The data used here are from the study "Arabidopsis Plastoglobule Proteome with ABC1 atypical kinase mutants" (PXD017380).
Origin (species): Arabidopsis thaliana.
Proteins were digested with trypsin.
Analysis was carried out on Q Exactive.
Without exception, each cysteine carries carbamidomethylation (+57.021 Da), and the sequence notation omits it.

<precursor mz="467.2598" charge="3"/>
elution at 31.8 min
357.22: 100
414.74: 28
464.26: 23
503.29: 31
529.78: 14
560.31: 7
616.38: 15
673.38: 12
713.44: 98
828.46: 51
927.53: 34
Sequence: EVIMVDPLEAKR (very strong)
PTMs: none
Intensity explained: 89%
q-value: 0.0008
Order not fixed by the main ion series: E1-I3, E9-R12
Ion assignments: {"y6++": 357.22, "y8++": 464.26, "y4": 503.29, "y9++": 529.78, "y5": 616.38, "y6": 713.44, "y7": 828.46, "y8": 927.53}